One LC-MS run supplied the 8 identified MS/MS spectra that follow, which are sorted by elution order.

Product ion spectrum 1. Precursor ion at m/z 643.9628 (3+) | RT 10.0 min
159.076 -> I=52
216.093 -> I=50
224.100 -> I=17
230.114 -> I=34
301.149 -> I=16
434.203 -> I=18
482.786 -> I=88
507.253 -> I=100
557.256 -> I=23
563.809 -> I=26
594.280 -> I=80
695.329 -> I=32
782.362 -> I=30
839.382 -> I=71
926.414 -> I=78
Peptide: TGAAANAGTTSTSGSTSGSTSR - very likely, 90%
Mods: none; Calculated mass: 1928.8672 Da; Mass error: -0.3 ppm; Source protein: Folylpolyglutamate synthase (FRAAL1914, Q0RPG9); Protein positions: 2-23; Residues the ladder does not order: T1-G2, A5-T12, G18-R22
Peak annotations:
159.076 -> I=52 b2
216.093 -> I=50 n/a
224.100 -> I=17 n/a
230.114 -> I=34 b3
301.149 -> I=16 b4
434.203 -> I=18 n/a
482.786 -> I=88 n/a
507.253 -> I=100 y5
557.256 -> I=23 n/a
563.809 -> I=26 n/a
594.280 -> I=80 y6
695.329 -> I=32 y7
782.362 -> I=30 y8
839.382 -> I=71 y9
926.414 -> I=78 y10

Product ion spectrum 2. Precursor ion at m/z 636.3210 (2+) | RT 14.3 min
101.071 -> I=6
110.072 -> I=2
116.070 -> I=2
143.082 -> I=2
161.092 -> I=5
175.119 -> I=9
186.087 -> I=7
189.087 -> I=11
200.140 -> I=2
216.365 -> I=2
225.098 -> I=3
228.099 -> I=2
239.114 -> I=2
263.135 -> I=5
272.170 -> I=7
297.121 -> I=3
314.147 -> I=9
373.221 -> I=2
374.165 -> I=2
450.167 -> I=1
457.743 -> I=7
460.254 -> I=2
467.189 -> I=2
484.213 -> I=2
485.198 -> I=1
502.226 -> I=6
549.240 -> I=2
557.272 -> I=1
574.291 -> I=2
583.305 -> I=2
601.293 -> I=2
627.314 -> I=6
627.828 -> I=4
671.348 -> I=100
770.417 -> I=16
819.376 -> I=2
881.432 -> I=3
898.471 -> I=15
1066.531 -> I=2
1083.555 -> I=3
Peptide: STGQQVPNSTPR - near certain, 99%
Mods: none; Calculated mass: 1270.6266 Da; Mass error: +0.7 ppm; Source protein: Xylanase putative signal peptide (FRAAL2809, Q0RM00); Protein positions: 156-167; Residues the ladder does not order: S1-T2, G3-Q4
Peak annotations:
101.071 -> I=6 imm Q
110.072 -> I=2 n/a
116.070 -> I=2 n/a
143.082 -> I=2 n/a
161.092 -> I=5 a2
175.119 -> I=9 y1
186.087 -> I=7 internal GQ
189.087 -> I=11 b2
200.140 -> I=2 n/a
216.365 -> I=2 n/a
225.098 -> I=3 n/a
228.099 -> I=2 b3-H2O
239.114 -> I=2 n/a
263.135 -> I=5 n/a
272.170 -> I=7 y2
297.121 -> I=3 n/a
314.147 -> I=9 internal GQQ
373.221 -> I=2 y3
374.165 -> I=2 b4
450.167 -> I=1 n/a
457.743 -> I=7 n/a
460.254 -> I=2 y4
467.189 -> I=2 n/a
484.213 -> I=2 b5-H2O
485.198 -> I=1 b5-NH3
502.226 -> I=6 b5
549.240 -> I=2 n/a
557.272 -> I=1 y5-NH3
574.291 -> I=2 y5
583.305 -> I=2 n/a
601.293 -> I=2 b6
627.314 -> I=6 prec-H2O^2
627.828 -> I=4 n/a
671.348 -> I=100 y6
770.417 -> I=16 y7
819.376 -> I=2 n/a
881.432 -> I=3 y8-NH3
898.471 -> I=15 y8
1066.531 -> I=2 y10-NH3
1083.555 -> I=3 y10

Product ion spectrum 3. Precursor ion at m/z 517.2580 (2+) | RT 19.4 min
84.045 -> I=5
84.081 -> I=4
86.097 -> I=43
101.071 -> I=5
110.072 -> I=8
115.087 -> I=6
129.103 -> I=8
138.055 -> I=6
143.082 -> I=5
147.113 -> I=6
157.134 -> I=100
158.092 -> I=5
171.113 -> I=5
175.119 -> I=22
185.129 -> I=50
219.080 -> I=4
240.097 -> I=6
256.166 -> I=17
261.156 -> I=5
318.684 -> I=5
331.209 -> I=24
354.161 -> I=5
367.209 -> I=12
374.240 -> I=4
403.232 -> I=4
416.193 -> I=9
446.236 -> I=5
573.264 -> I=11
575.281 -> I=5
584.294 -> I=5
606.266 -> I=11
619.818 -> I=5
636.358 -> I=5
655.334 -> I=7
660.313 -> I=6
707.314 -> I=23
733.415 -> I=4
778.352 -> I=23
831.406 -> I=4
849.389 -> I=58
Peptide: AIAATC[+57.0215]DGVR - near certain, 99%
Mods: carbamidomethylation on C6; Calculated mass: 1032.5022 Da; Mass error: -0.8 ppm; Source protein: Exodeoxyribonuclease III (FRAAL1883, Q0RPJ8); Protein positions: 96-105; Residues the ladder does not order: A1-I2, G8-V9
Peak annotations:
84.045 -> I=5 n/a
84.081 -> I=4 n/a
86.097 -> I=43 imm L/I
101.071 -> I=5 n/a
110.072 -> I=8 n/a
115.087 -> I=6 internal AA-CO
129.103 -> I=8 n/a
138.055 -> I=6 n/a
143.082 -> I=5 internal AA
147.113 -> I=6 n/a
157.134 -> I=100 a2
158.092 -> I=5 y1-NH3
171.113 -> I=5 n/a
175.119 -> I=22 y1
185.129 -> I=50 b2
219.080 -> I=4 n/a
240.097 -> I=6 n/a
256.166 -> I=17 b3
261.156 -> I=5 n/a
318.684 -> I=5 n/a
331.209 -> I=24 y3
354.161 -> I=5 y6^2
367.209 -> I=12 n/a
374.240 -> I=4 n/a
403.232 -> I=4 n/a
416.193 -> I=9 y8-H2O^2
446.236 -> I=5 y4
573.264 -> I=11 n/a
575.281 -> I=5 n/a
584.294 -> I=5 n/a
606.266 -> I=11 y5
619.818 -> I=5 n/a
636.358 -> I=5 n/a
655.334 -> I=7 n/a
660.313 -> I=6 n/a
707.314 -> I=23 y6
733.415 -> I=4 n/a
778.352 -> I=23 y7
831.406 -> I=4 n/a
849.389 -> I=58 y8

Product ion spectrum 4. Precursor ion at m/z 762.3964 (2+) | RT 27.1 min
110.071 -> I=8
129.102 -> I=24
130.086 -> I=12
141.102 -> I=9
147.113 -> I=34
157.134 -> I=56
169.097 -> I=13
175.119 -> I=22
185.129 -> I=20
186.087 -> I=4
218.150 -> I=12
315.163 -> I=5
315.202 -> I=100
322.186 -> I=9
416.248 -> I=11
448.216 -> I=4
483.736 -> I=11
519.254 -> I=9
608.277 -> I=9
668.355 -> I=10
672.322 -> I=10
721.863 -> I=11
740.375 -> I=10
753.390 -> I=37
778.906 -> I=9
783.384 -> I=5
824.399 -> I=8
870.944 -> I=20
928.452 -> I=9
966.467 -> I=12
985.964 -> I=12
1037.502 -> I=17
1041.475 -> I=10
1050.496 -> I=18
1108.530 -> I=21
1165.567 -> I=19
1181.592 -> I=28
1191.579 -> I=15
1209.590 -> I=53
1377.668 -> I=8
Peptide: FREVYEAAAATPAK - near certain, 99%
Mods: none; Calculated mass: 1522.7780 Da; Mass error: +0.2 ppm; Source protein: Protein translocase subunit SecD (secD, Q0RNU3); Protein positions: 121-134; Residues the ladder does not order: F1-E6
Peak annotations:
110.071 -> I=8 n/a
129.102 -> I=24 y1-H2O
130.086 -> I=12 y1-NH3
141.102 -> I=9 internal PA-CO
147.113 -> I=34 y1
157.134 -> I=56 n/a
169.097 -> I=13 internal PA
175.119 -> I=22 n/a
185.129 -> I=20 n/a
186.087 -> I=4 n/a
218.150 -> I=12 y2
315.163 -> I=5 internal AAAT
315.202 -> I=100 y3
322.186 -> I=9 n/a
416.248 -> I=11 y4
448.216 -> I=4 b7^2
483.736 -> I=11 b8^2
519.254 -> I=9 b9^2
608.277 -> I=9 n/a
668.355 -> I=10 n/a
672.322 -> I=10 n/a
721.863 -> I=11 n/a
740.375 -> I=10 n/a
753.390 -> I=37 prec-H2O^2
778.906 -> I=9 n/a
783.384 -> I=5 n/a
824.399 -> I=8 b6
870.944 -> I=20 n/a
928.452 -> I=9 n/a
966.467 -> I=12 b8
985.964 -> I=12 n/a
1037.502 -> I=17 b9
1041.475 -> I=10 n/a
1050.496 -> I=18 n/a
1108.530 -> I=21 b10
1165.567 -> I=19 n/a
1181.592 -> I=28 a11
1191.579 -> I=15 b11-H2O
1209.590 -> I=53 b11
1377.668 -> I=8 b13

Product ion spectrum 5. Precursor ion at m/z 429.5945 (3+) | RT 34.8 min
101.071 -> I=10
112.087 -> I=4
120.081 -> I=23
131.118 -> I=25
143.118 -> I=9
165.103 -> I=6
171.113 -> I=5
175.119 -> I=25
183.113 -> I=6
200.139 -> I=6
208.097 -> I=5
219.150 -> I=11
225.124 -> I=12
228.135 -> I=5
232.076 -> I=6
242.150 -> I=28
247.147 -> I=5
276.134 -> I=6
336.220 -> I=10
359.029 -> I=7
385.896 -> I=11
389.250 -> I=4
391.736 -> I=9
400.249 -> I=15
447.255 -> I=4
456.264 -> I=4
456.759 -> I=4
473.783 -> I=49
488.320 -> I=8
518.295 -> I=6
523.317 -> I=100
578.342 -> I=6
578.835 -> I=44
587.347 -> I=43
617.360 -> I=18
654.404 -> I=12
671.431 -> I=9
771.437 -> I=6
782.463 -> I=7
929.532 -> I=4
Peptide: IQVFQGAVIRR - near certain, 99%
Mods: none; Calculated mass: 1285.7619 Da; Mass error: -0.2 ppm; Source protein: Large ribosomal subunit protein bL19 (rplS, Q0RDP5); Protein positions: 39-49; Residues the ladder does not order: G6-R10
Peak annotations:
101.071 -> I=10 imm Q
112.087 -> I=4 imm R-NH3
120.081 -> I=23 imm F
131.118 -> I=25 n/a
143.118 -> I=9 internal AV-CO
165.103 -> I=6 n/a
171.113 -> I=5 internal AV
175.119 -> I=25 y1
183.113 -> I=6 n/a
200.139 -> I=6 internal QV-CO
208.097 -> I=5 n/a
219.150 -> I=11 internal VF-CO
225.124 -> I=12 b2-NH3
228.135 -> I=5 internal QV
232.076 -> I=6 n/a
242.150 -> I=28 b2
247.147 -> I=5 internal VF
276.134 -> I=6 internal FQ
336.220 -> I=10 y6^2
359.029 -> I=7 n/a
385.896 -> I=11 n/a
389.250 -> I=4 n/a
391.736 -> I=9 y7-NH3^2
400.249 -> I=15 y7^2
447.255 -> I=4 n/a
456.264 -> I=4 n/a
456.759 -> I=4 n/a
473.783 -> I=49 y8^2
488.320 -> I=8 n/a
518.295 -> I=6 n/a
523.317 -> I=100 y9^2
578.342 -> I=6 n/a
578.835 -> I=44 y10-NH3^2
587.347 -> I=43 y10^2
617.360 -> I=18 n/a
654.404 -> I=12 y6-NH3
671.431 -> I=9 y6
771.437 -> I=6 n/a
782.463 -> I=7 y7-NH3
929.532 -> I=4 y8-NH3

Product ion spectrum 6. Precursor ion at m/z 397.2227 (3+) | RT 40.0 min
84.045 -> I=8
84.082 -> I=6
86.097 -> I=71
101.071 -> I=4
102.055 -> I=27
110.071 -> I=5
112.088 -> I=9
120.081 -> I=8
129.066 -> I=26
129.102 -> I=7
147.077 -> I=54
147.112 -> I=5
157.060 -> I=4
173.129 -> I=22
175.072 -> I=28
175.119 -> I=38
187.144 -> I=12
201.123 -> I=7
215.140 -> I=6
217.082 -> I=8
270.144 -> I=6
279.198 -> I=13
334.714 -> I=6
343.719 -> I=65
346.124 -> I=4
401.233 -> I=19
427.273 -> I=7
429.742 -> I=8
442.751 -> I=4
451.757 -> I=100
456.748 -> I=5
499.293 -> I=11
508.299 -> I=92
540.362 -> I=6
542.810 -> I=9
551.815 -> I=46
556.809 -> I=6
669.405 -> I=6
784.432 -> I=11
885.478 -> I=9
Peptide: SSLTDELLRR - near certain, 99%
Mods: none; Calculated mass: 1188.6463 Da; Mass error: +0.0 ppm; Source protein: Fused isobutyryl-CoA mutase (mcm, Q0RDH2); Protein positions: 260-269; Residues the ladder does not order: L7-R9
Peak annotations:
84.045 -> I=8 imm E-H2O
84.082 -> I=6 n/a
86.097 -> I=71 imm L/I
101.071 -> I=4 n/a
102.055 -> I=27 imm E
110.071 -> I=5 n/a
112.088 -> I=9 imm R-NH3
120.081 -> I=8 n/a
129.066 -> I=26 n/a
129.102 -> I=7 n/a
147.077 -> I=54 a2
147.112 -> I=5 n/a
157.060 -> I=4 b2-H2O
173.129 -> I=22 internal SL-CO
175.072 -> I=28 b2
175.119 -> I=38 y1
187.144 -> I=12 internal LT-CO
201.123 -> I=7 internal SL
215.140 -> I=6 internal LT
217.082 -> I=8 internal TD
270.144 -> I=6 b3-H2O
279.198 -> I=13 y4^2
334.714 -> I=6 y5-H2O^2
343.719 -> I=65 y5^2
346.124 -> I=4 internal TDE
401.233 -> I=19 y6^2
427.273 -> I=7 y3-NH3
429.742 -> I=8 n/a
442.751 -> I=4 y7-H2O^2
451.757 -> I=100 y7^2
456.748 -> I=5 n/a
499.293 -> I=11 y8-H2O^2
508.299 -> I=92 y8^2
540.362 -> I=6 y4-NH3
542.810 -> I=9 y9-H2O^2
551.815 -> I=46 y9^2
556.809 -> I=6 n/a
669.405 -> I=6 y5-NH3
784.432 -> I=11 y6-NH3
885.478 -> I=9 y7-NH3

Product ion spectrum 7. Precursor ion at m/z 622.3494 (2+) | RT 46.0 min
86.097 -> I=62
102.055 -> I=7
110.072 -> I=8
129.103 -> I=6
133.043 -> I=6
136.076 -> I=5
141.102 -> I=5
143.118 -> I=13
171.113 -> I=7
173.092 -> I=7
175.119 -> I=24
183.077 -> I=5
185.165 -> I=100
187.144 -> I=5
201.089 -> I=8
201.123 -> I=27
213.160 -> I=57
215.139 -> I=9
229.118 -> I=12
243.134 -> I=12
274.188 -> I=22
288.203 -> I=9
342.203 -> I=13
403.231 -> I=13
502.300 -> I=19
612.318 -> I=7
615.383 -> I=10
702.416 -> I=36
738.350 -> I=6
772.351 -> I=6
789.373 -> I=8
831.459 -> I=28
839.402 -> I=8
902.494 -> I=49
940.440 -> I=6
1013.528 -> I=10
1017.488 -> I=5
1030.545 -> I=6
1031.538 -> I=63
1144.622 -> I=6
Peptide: VLEAESLVEVR - near certain, 99%
Mods: none; Calculated mass: 1242.6820 Da; Mass error: +1.8 ppm; Source protein: Transcriptional regulator (GntR-family) (FRAAL4852, Q0RG96); Protein positions: 68-78; Residues the ladder does not order: none
Peak annotations:
86.097 -> I=62 imm L/I
102.055 -> I=7 imm E
110.072 -> I=8 n/a
129.103 -> I=6 n/a
133.043 -> I=6 n/a
136.076 -> I=5 n/a
141.102 -> I=5 n/a
143.118 -> I=13 n/a
171.113 -> I=7 n/a
173.092 -> I=7 internal EA-CO
175.119 -> I=24 y1
183.077 -> I=5 internal EA-H2O
185.165 -> I=100 a2
187.144 -> I=5 n/a
201.089 -> I=8 internal EA
201.123 -> I=27 internal SL
213.160 -> I=57 b2
215.139 -> I=9 internal LE-CO
229.118 -> I=12 internal VE
243.134 -> I=12 internal LE
274.188 -> I=22 y2
288.203 -> I=9 n/a
342.203 -> I=13 b3
403.231 -> I=13 y3
502.300 -> I=19 y4
612.318 -> I=7 n/a
615.383 -> I=10 y5
702.416 -> I=36 y6
738.350 -> I=6 n/a
772.351 -> I=6 n/a
789.373 -> I=8 n/a
831.459 -> I=28 y7
839.402 -> I=8 n/a
902.494 -> I=49 y8
940.440 -> I=6 n/a
1013.528 -> I=10 y9-H2O
1017.488 -> I=5 n/a
1030.545 -> I=6 n/a
1031.538 -> I=63 y9
1144.622 -> I=6 y10

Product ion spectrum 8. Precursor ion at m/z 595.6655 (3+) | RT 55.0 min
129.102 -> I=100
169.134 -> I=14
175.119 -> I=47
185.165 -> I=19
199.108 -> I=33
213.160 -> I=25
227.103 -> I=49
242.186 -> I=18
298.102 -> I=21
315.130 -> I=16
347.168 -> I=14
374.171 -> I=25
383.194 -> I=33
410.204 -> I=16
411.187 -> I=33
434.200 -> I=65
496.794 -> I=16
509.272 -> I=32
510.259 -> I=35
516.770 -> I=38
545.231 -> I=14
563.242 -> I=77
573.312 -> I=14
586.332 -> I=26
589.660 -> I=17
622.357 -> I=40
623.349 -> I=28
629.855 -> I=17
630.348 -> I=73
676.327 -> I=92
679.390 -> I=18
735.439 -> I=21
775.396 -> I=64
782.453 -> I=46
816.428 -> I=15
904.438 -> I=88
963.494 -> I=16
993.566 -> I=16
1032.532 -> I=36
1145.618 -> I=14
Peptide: QGEIVLLKEVLESGDR - near certain, 99%
Mods: none; Calculated mass: 1783.9680 Da; Mass error: +3.7 ppm; Source protein: Proteasome-associated ATPase (arc, Q0RLU1); Protein positions: 168-183; Residues the ladder does not order: Q1-E3, G14-D15
Peak annotations:
129.102 -> I=100 n/a
169.134 -> I=14 n/a
175.119 -> I=47 y1
185.165 -> I=19 internal IV-CO
199.108 -> I=33 n/a
213.160 -> I=25 internal IV
227.103 -> I=49 n/a
242.186 -> I=18 internal LK
298.102 -> I=21 b3-NH3
315.130 -> I=16 b3
347.168 -> I=14 y3
374.171 -> I=25 n/a
383.194 -> I=33 n/a
410.204 -> I=16 b4-H2O
411.187 -> I=33 b4-NH3
434.200 -> I=65 y4
496.794 -> I=16 b9-H2O^2
509.272 -> I=32 b5-H2O
510.259 -> I=35 b5-NH3
516.770 -> I=38 y9^2
545.231 -> I=14 y5-H2O
563.242 -> I=77 y5
573.312 -> I=14 y10^2
586.332 -> I=26 n/a
589.660 -> I=17 prec-H2O^3
622.357 -> I=40 b6-H2O
623.349 -> I=28 n/a
629.855 -> I=17 y11^2
630.348 -> I=73 n/a
676.327 -> I=92 y6
679.390 -> I=18 y12^2
735.439 -> I=21 b7-H2O
775.396 -> I=64 y7
782.453 -> I=46 n/a
816.428 -> I=15 n/a
904.438 -> I=88 y8
963.494 -> I=16 n/a
993.566 -> I=16 b9-NH3
1032.532 -> I=36 y9
1145.618 -> I=14 y10

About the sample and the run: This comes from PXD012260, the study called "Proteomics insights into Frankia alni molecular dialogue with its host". The sample comes from Frankia alni ACN14a. Experimental condition: strain: ACN14a. The protein sample was treated with trypsin for digestion. What were the spectra measured on? Q Exactive.